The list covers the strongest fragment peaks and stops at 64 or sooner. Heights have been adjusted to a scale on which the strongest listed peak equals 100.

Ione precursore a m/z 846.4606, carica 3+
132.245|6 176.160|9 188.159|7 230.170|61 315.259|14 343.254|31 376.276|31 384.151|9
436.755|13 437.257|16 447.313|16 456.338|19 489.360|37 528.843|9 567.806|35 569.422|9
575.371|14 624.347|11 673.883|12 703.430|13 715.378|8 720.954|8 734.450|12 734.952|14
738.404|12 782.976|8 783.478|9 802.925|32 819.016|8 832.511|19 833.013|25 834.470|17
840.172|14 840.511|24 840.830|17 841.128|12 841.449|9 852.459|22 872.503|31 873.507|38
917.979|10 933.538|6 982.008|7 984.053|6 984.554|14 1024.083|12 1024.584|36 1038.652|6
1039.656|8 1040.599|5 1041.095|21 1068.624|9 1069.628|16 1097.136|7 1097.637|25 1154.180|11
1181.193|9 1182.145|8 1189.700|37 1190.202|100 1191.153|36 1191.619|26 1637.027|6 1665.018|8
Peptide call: (+229.16)-EESSK(+229.16)DIVEEVMQQAK(+229.16) (confidence 99%)
Monoisotopic mass: 2536.3663 Da | Cleavages seen: 10 of 15 | Protein: Probable nitronate monooxygenase (BWR10_10110, A0A171J788) | Location: 291-306 | Measured neutral mass: 2536.360 Da | Residues the ladder does not order: E1-D6
Ions assigned:
132.245|6 [none] 176.160|9 [none] 188.159|7 [none] 230.170|61 [whole tag] 315.259|14 [none] 343.254|31 [none] 376.276|31 [y1] 384.151|9 [none]
436.755|13 [none] 437.257|16 [none] 447.313|16 [y2] 456.338|19 [none] 489.360|37 [none] 528.843|9 [none] 567.806|35 [b6++] 569.422|9 [none]
575.371|14 [y3] 624.347|11 [b7++] 673.883|12 [b8++] 703.430|13 [y4] 715.378|8 [none] 720.954|8 [none] 734.450|12 [none] 734.952|14 [none]
738.404|12 [b9++] 782.976|8 [none] 783.478|9 [none] 802.925|32 [b10++] 819.016|8 [none] 832.511|19 [none] 833.013|25 [none] 834.470|17 [y5]
840.172|14 [none] 840.511|24 [none] 840.830|17 [none] 841.128|12 [none] 841.449|9 [none] 852.459|22 [b11++] 872.503|31 [none] 873.507|38 [none]
917.979|10 [b12++] 933.538|6 [y6] 982.008|7 [b13++] 984.053|6 [none] 984.554|14 [none] 1024.083|12 [none] 1024.584|36 [none] 1038.652|6 [none]
1039.656|8 [none] 1040.599|5 [none] 1041.095|21 [none] 1068.624|9 [none] 1069.628|16 [none] 1097.136|7 [none] 1097.637|25 [none] 1154.180|11 [none]
1181.193|9 [none] 1182.145|8 [none] 1189.700|37 [none] 1190.202|100 [none] 1191.153|36 [none] 1191.619|26 [y8] 1637.027|6 [none] 1665.018|8 [none]

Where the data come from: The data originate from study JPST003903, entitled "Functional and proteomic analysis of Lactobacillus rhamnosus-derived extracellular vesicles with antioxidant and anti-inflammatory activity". This sample is of Lacticaseibacillus rhamnosus origin. Experimental condition: strain: BS-Pro-8 (KCTC 15876BP); material: bacterial vesicles (extracellular vesicles and cell-derived vesicles, pooled); method: TMT 6-plex, nano-LC C18, Orbitrap Exploris 480; tmt channels: extracellular vesicles and cell-derived vesicles. Proteolysis was carried out with trypsin. MS2 fragmentation method: HCD.